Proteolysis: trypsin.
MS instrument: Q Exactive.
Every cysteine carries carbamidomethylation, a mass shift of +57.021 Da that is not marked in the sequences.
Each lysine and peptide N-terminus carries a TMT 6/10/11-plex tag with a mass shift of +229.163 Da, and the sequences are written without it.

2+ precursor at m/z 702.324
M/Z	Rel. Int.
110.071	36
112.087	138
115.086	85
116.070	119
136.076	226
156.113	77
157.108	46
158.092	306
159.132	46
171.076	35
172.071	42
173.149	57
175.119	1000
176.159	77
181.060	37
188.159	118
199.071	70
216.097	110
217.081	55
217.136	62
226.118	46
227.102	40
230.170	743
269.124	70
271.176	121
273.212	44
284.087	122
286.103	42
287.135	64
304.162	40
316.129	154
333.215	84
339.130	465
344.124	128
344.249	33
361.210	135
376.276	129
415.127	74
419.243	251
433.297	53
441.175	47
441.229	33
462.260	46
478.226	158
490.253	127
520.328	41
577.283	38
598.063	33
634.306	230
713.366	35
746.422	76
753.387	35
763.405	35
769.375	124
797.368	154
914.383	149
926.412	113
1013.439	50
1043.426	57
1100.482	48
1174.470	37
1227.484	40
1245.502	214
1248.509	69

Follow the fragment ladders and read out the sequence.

The precursor sits at m/z 702.324 with charge 2+, so the neutral mass is 1402.633 Da.

y series | from C-terminus | start H2O + H+ (19.018):
y1 175.119: +156.101 = R
y2 304.162: +129.043 = E
y4 478.226: +174.064 = tentatively S + S
y? 914.383: +436.157 = a gap, left open
y? 1043.426: +129.043 = E
MH+ - last y ion: 360.21 = M with the terminal +229.16

Reading the b ions from the N-terminus, with a proton (1.007) as the start:
b1 361.210: +360.203 = M with the terminal +229.16
b2 490.253: +129.043 = E
b3 577.283: +87.030 = S
b4 634.306: +57.023 = G
b5 797.368: +163.062 = Y
b6 926.412: +129.044 = E
b7 1013.439: +87.027 = S
b8 1100.482: +87.043 = S
The last b ion falls 285.15 short of MH+ minus water, which corresponds to a gap consistent with E + R, or V + W

The peptide comes out as MESGYESSER, calculated mass 1402.624 Da.

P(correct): 90%
Peak identities:
112.087 immonium R-NH3
136.076 immonium Y
157.108 y1-H2O
158.092 y1-NH3
175.119 y1
230.170 whole tag
287.135 y2-NH3
304.162 y2
333.215 a1
361.210 b1
462.260 a2
478.226 y4
490.253 b2
577.283 b3
634.306 b4
769.375 a5
797.368 b5
914.383 y8
926.412 b6
1013.439 b7
1043.426 y9
1100.482 b8